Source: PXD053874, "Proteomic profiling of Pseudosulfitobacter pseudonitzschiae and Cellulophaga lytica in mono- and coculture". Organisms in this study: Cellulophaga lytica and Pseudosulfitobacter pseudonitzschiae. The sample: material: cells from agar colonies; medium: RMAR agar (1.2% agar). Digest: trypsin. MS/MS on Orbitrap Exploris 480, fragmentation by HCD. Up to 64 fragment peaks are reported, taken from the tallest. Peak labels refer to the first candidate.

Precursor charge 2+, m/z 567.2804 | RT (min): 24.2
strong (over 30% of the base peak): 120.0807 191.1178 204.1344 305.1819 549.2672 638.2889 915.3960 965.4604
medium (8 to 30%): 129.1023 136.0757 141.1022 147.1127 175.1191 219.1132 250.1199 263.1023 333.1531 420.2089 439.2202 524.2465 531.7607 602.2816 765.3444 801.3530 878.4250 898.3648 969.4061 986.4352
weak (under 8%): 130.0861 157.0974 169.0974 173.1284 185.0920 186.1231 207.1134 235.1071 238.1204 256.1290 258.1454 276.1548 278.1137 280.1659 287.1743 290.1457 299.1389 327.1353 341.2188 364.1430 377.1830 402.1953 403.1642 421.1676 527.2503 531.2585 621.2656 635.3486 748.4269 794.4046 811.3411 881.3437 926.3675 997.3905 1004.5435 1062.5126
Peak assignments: 129.1023 y1-18 | 130.0861 y1-17 | 136.0757 immonium Y | 141.1022 a2 | 147.1127 y1 | 169.0974 b2 | 238.1204 b3-18 | 256.1290 b3 | 258.1454 y2-18 | 276.1548 y2 | 439.2202 y3 | 527.2503 internal-SIYY | 531.7607 y8^2 | 602.2816 y4 | 765.3444 y5 | 878.4250 y6 | 965.4604 y7 | 1062.5126 y8
Top candidate: APSIYYYEK
Probability: 99%
Modified residues: none; Elemental formula: C55H76N10O16; Precursor error: +1.9 ppm; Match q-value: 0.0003; Protein match: Tetratricopeptide TPR_1 repeat-containing protein (Celly_1146, F0RFM6); Location: 71-79; Measured neutral mass: 1132.546 Da; Cleavage: one end was not made by the enzyme; Residues the ladder does not order: none